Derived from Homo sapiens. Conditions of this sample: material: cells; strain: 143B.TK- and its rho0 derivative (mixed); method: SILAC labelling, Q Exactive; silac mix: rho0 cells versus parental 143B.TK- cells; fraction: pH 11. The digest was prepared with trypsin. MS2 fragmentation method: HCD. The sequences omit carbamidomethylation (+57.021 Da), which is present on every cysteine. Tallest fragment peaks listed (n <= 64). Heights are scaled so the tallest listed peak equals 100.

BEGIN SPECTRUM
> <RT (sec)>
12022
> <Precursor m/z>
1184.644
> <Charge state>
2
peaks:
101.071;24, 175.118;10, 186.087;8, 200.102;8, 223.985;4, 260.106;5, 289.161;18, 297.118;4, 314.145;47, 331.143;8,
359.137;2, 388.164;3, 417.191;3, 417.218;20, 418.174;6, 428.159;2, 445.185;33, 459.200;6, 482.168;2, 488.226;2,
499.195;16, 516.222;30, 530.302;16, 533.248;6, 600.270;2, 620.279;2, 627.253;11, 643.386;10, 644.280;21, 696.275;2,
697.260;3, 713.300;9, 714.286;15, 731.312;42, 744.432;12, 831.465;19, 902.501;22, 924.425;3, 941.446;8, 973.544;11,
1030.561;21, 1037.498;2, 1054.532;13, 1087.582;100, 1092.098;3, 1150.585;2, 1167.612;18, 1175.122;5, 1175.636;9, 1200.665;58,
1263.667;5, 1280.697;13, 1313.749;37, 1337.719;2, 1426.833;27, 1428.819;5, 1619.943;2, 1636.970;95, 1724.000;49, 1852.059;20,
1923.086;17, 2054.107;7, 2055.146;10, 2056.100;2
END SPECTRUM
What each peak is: 175.118 y1 +R; 289.161 y2 +N; 417.218 y3 +Q; 530.302 y4 +L; 643.386 y5 +L; 744.432 y6 +T; 831.465 y7 +S; 902.501 y8 +A; 973.544 y9 +A; 1030.561 y10 +G; 1087.582 y11 +G; 1200.665 y12 +L; 1313.749 y13 +L; 1426.833 y14 +L; 1636.970 y16 +PI; 1724.000 y17 +S; 1852.059 y18 +Q; 1923.086 y19 +A; 186.087 b2 +NA; 314.145 b3 +Q; 445.185 b4 +M; 516.222 b5 +A; 644.280 b6 +Q; 731.312 b7 +S; 941.446 b9 +PI; 1054.532 b10 +L; 1167.612 b11 +L; 1280.697 b12 +L; 1337.719 b13 +G; 1619.943 y16-NH3; 297.118 b3-NH3; 428.159 b4-NH3; 499.195 b5-NH3; 627.253 b6-NH3; 713.300 b7-H2O; 714.286 b7-NH3; 924.425 b9-NH3; 1037.498 b10-NH3; 1150.585 b11-NH3; 1263.667 b12-NH3; 417.191 a4; 488.226 a5; 1175.636 precursor-NH3++; 200.102 int. AQ; 260.106 int. QM; 331.143 int. AQM; 418.174 int. MAQS; 459.200 int. QMAQ; 101.071 Q immonium
Top hit: NAQMAQSPILLLGGAASTLLQNR picked at isotope +1 (0.90)
Molecular formula: C101H175N31O32S
Calculated mass: 2366.2740 Da
Observed mass: 2367.273 Da (M+1 peak)